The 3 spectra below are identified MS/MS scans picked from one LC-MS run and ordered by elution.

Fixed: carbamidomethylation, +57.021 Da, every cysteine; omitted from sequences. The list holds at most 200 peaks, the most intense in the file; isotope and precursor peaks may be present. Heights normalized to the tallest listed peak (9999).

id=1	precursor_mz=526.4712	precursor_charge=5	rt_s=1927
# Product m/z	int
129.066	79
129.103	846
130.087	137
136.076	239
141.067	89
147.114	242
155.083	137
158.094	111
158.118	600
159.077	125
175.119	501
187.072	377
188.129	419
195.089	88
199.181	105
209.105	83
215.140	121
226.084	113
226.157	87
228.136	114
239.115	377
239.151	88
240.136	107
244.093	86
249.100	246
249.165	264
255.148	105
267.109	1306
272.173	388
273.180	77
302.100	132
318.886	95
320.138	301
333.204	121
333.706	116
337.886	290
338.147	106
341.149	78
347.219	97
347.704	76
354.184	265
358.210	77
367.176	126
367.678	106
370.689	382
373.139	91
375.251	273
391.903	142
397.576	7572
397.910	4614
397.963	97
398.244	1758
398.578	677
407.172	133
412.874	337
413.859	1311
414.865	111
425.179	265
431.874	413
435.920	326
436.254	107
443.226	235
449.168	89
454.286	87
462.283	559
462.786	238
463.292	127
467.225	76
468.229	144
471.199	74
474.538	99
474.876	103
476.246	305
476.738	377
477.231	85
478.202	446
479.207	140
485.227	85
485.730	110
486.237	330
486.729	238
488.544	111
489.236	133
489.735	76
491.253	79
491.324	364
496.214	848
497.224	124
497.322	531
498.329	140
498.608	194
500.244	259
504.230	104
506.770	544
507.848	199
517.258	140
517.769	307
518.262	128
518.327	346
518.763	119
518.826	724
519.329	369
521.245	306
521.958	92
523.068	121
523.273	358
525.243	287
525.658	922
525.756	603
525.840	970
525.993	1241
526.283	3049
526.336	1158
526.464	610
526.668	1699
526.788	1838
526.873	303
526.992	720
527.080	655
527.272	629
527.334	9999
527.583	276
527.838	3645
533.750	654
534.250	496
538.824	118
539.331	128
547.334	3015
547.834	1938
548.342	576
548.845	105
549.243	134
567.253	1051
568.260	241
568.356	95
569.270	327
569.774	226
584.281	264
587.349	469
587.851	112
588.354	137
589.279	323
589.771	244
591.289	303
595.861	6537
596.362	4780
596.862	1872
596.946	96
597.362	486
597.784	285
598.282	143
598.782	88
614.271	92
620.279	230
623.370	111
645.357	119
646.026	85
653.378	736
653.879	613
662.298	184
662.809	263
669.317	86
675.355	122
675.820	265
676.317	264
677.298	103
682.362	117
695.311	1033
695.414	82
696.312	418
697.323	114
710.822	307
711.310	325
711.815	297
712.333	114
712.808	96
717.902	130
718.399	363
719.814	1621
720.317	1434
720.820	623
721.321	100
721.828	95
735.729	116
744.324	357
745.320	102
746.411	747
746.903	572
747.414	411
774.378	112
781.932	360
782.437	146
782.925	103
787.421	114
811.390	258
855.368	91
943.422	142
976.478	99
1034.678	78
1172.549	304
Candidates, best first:
1. HEASAAQKENAGEDPGLARQAPKPR 99%
Theoretical neutral mass: 2627.3164 Da | Bonds covered: 19 of 24
Fragment assignments: 129.066 [internal AG] | 141.067 [internal AS-H2O] | 155.083 [internal PG] | 158.094 [y1-NH3] | 159.077 [internal AS] | 175.119 [y1] | 187.072 [internal GE] | 226.084 [internal EN-H2O] | 226.157 [internal PK] | 239.115 [a2] | 244.093 [internal EN] | 249.100 [b2-H2O] | 249.165 [y4^2] | 255.148 [y2-NH3] | 267.109 [b2] | 272.173 [y2] | 302.100 [internal GED] | 320.138 [b3-H2O] | 338.147 [b3] | 373.139 [internal AGED] | 397.576 [y11^3] | 397.910 [y11^3 iso1] | 398.244 [y11^3 iso2] | 398.578 [y11^3 iso3] | 407.172 [b4-H2O] | 425.179 [b4] | 435.920 [y12^3] | 436.254 [y12^3 iso1] | 443.226 [internal KENA] | 462.283 [y8^2] | 462.786 [y8^2 iso1] | 476.738 [b9^2] | 478.202 [b5-H2O] | 479.207 [b5-H2O iso1] | 496.214 [b5] | 497.322 [y4] | 498.329 [y4 iso1] | 518.826 [y9^2] | 519.329 [y9^2 iso1] | 523.068 [p-NH3^5] | 523.273 [p-NH3^5 iso1] | 533.750 [b10^2] | 534.250 [b10^2 iso1] | 538.824 [y10-NH3^2] | 539.331 [y10-NH3^2 iso1] | 547.334 [y10^2] | 547.834 [y10^2 iso1] | 549.243 [b6-H2O] | 567.253 [b6] | 568.260 [b6 iso1] | 568.356 [y5] | 569.270 [b11^2] | 569.774 [b11^2 iso1] | 587.349 [y11-NH3^2] | 587.851 [y11-NH3^2 iso1] | 588.354 [y11-NH3^2 iso2] | 589.279 [b12-NH3^2] | 595.861 [y11^2] | 596.362 [y11^2 iso1] | 596.862 [y11^2 iso2] | 597.362 [y11^2 iso3] | 597.784 [b12^2] | 598.282 [b12^2 iso1] | 598.782 [b12^2 iso2] | 645.357 [y18^3] | 653.378 [y12^2] | 653.879 [y12^2 iso1] | 662.298 [b13^2] | 677.298 [b7-H2O] | 695.311 [b7] | 696.312 [b7 iso1] | 710.822 [b14-H2O^2] | 711.310 [b14-NH3^2] | 711.815 [b14-NH3^2 iso1] | 717.902 [y13^2] | 719.814 [b14^2] | 720.317 [b14^2 iso1] | 720.820 [b14^2 iso2] | 721.321 [b14^2 iso3] | 746.411 [y14^2] | 781.932 [y15^2] | 782.437 [y15^2 iso1]

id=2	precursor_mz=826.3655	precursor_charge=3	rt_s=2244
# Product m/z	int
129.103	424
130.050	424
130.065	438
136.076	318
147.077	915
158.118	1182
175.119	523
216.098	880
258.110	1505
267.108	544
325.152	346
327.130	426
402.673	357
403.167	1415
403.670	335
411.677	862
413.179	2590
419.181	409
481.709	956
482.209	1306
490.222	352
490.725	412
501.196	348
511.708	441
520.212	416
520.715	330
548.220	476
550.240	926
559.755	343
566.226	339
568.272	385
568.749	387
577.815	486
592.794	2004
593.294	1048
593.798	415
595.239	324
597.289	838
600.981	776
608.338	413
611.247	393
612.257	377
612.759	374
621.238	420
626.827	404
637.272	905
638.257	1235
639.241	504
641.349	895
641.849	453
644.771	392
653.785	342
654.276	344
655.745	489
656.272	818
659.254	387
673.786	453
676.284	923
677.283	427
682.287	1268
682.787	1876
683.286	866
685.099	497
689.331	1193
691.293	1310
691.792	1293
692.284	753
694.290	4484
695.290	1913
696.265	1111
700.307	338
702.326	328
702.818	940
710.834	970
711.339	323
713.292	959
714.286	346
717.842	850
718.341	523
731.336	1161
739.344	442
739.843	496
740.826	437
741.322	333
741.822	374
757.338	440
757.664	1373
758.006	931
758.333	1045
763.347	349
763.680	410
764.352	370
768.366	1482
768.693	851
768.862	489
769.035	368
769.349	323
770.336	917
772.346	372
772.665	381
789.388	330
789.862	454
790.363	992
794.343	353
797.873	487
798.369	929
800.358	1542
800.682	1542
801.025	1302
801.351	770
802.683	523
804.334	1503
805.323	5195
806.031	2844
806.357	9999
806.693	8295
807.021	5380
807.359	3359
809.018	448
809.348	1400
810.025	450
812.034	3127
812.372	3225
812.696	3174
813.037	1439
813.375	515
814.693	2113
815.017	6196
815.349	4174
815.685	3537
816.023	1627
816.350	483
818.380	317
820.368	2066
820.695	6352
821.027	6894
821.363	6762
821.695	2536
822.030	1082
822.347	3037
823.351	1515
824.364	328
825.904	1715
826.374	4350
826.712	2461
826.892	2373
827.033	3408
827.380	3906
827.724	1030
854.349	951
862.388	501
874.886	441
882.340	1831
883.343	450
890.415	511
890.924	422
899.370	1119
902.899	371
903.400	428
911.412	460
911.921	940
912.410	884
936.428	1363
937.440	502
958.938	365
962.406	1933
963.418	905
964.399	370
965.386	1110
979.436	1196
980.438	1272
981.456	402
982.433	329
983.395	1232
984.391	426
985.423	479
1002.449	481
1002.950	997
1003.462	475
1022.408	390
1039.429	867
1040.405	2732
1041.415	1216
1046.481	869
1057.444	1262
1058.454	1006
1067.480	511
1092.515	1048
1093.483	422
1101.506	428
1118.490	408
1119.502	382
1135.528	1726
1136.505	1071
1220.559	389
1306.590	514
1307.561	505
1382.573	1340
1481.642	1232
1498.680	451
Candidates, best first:
1. QSESSHGWTGPSTGVR[Deamidated]QGSHHEQ 95%
Theoretical neutral mass: 2476.0752 Da | Bonds covered: 16 of 22
Fragment assignments: 130.050 [y1-NH3] | 147.077 [y1] | 216.098 [b2] | 258.110 [y2-H2O] | 267.108 [y4-NH3^2] | 327.130 [b3-H2O] | 402.673 [y7-H2O^2] | 403.167 [y7-NH3^2] | 403.670 [y7-NH3^2 iso1] | 411.677 [y7^2] | 413.179 [y3] | 419.181 [internal GSHH] | 481.709 [y8-NH3^2] | 490.222 [y8^2] | 490.725 [y8^2 iso1] | 501.196 [b5-H2O] | 520.212 [b10-H2O^2] | 520.715 [b10-H2O^2 iso1] | 550.240 [y4] | 559.755 [y10-NH3^2] | 568.272 [y10^2] | 568.749 [b11-H2O^2] | 637.272 [y5] | 638.257 [b6-H2O] | 639.241 [b6-NH3] | 653.785 [y12-NH3^2] | 656.272 [b6] | 676.284 [y6-H2O] | 677.283 [y6-H2O iso1] | 691.293 [b14-H2O^2] | 691.792 [b14-H2O^2 iso1] | 694.290 [y6] | 695.290 [y6 iso1] | 696.265 [b7-NH3] | 700.307 [b14^2] | 702.326 [y13-NH3^2] | 710.834 [y13^2] | 711.339 [y13^2 iso1] | 713.292 [b7] | 739.344 [y14^2] | 739.843 [y14^2 iso1] | 740.826 [b15-H2O^2] | 741.322 [b15-H2O^2 iso1] | 741.822 [b15-H2O^2 iso2] | 789.862 [y15^2] | 804.334 [y7-H2O] | 805.323 [y7-NH3] | 820.368 [p-H2O^3] | 820.695 [p-NH3^3] | 821.027 [p-NH3^3 iso1] | 821.363 [p-NH3^3 iso2] | 821.695 [p-NH3^3 iso3] | 822.347 [y7] | 823.351 [y7 iso1] | 826.374 [p^3] | 826.712 [p^3 iso1] | 882.340 [b8-NH3] | 883.343 [b8-NH3 iso1] | 899.370 [b8] | 902.899 [y17-NH3^2] | 903.400 [y17-NH3^2 iso1] | 911.412 [y17^2] | 911.921 [b18-H2O^2] | 912.410 [b18-NH3^2] | 962.406 [y8-NH3] | 963.418 [y8-NH3 iso1] | 979.436 [y8] | 980.438 [y8 iso1] | 983.395 [b9-NH3] | 984.391 [b9-NH3 iso1] | 1039.429 [b10-H2O] | 1040.405 [b10-NH3] | 1041.415 [b10-NH3 iso1] | 1057.444 [b10] | 1058.454 [b10 iso1] | 1101.506 [b21^2] | 1118.490 [y10-NH3] | 1119.502 [y10-NH3 iso1] | 1135.528 [y10] | 1306.590 [y12-NH3] | 1382.573 [b14-NH3] | 1481.642 [b15-NH3] | 1498.680 [b15]

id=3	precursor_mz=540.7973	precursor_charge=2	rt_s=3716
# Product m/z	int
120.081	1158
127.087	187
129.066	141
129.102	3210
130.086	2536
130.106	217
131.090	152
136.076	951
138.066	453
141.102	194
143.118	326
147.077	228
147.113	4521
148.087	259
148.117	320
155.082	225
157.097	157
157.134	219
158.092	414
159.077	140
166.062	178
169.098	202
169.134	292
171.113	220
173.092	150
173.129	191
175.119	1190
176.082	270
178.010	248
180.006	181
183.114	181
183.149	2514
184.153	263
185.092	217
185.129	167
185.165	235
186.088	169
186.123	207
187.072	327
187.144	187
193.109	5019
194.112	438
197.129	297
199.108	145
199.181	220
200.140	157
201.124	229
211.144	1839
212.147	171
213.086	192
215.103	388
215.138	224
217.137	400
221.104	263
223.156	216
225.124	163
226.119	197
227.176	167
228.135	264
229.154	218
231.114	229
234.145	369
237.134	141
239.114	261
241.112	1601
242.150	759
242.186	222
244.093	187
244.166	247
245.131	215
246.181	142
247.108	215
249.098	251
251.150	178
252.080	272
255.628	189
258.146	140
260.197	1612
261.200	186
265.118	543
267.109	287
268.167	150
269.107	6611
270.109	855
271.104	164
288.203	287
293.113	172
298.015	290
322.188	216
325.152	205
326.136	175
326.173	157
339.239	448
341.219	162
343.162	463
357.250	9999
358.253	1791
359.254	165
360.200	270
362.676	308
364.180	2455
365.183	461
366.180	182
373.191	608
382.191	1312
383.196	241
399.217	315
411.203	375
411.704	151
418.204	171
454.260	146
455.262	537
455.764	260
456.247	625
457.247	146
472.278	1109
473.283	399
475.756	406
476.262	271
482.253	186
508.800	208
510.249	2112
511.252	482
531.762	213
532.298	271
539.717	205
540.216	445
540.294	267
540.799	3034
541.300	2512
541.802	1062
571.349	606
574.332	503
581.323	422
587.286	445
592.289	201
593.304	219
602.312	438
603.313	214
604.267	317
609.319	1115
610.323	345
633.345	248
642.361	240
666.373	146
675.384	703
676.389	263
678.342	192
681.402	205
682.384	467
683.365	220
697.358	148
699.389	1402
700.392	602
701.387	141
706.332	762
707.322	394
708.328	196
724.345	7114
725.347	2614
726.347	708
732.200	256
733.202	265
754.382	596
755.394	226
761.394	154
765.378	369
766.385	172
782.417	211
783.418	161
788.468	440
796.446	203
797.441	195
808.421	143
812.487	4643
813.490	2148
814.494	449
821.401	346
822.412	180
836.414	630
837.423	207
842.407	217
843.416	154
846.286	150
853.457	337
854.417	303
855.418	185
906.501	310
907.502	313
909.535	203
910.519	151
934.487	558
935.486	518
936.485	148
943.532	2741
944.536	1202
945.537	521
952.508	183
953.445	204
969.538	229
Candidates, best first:
1. HMLQVDPLK 99%
Theoretical neutral mass: 1079.5798 Da | Bonds covered: 8 of 8
Fragment assignments: 129.102 [y1-H2O] | 130.086 [y1-NH3] | 130.106 [y1-H2O iso1] | 131.090 [y1-NH3 iso1] | 147.113 [y1] | 148.117 [y1 iso1] | 183.149 [internal PL-CO] | 184.153 [internal PL-CO iso1] | 185.092 [internal DP-CO] | 200.140 [internal QV-CO] | 211.144 [internal PL] | 212.147 [internal PL iso1] | 213.086 [internal DP] | 215.103 [internal VD] | 217.137 [internal ML-CO] | 228.135 [internal QV] | 241.112 [a2] | 242.150 [internal LQ] | 242.186 [y2-H2O] | 245.131 [internal ML] | 255.628 [b4^2] | 260.197 [y2] | 261.200 [y2 iso1] | 269.107 [b2] | 270.109 [b2 iso1] | 326.173 [internal DPL] | 339.239 [y3-H2O] | 341.219 [internal LQV] | 343.162 [internal QVD] | 357.250 [y3] | 358.253 [y3 iso1] | 359.254 [y3 iso2] | 362.676 [b6^2] | 364.180 [b3-H2O] | 365.183 [b3-H2O iso1] | 373.191 [internal MLQ] | 382.191 [b3] | 383.196 [b3 iso1] | 411.203 [b7^2] | 411.704 [b7^2 iso1] | 456.247 [internal LQVD] | 457.247 [internal LQVD iso1] | 472.278 [y4] | 473.283 [y4 iso1] | 482.253 [a4] | 510.249 [b4] | 511.252 [b4 iso1] | 540.799 [p^2] | 541.300 [p^2 iso1] | 541.802 [p^2 iso2] | 571.349 [y5] | 581.323 [a5] | 592.289 [b5-NH3] | 609.319 [b5] | 610.323 [b5 iso1] | 682.384 [y6-NH3] | 706.332 [b6-H2O] | 707.322 [b6-NH3] | 708.328 [b6-NH3 iso1] | 724.345 [b6] | 725.347 [b6 iso1] | 726.347 [b6 iso2] | 812.487 [y7] | 813.490 [y7 iso1] | 814.494 [y7 iso2] | 821.401 [b7] | 822.412 [b7 iso1] | 934.487 [b8] | 935.486 [b8 iso1] | 936.485 [b8 iso2] | 943.532 [y8] | 944.536 [y8 iso1] | 945.537 [y8 iso2]

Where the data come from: Taxonomy: Homo sapiens. The sample: run type: fraction series; strain: HEK293; material: cells; dose: 250 µg peptide; fraction: 05. Precursor fragmentation: HCD.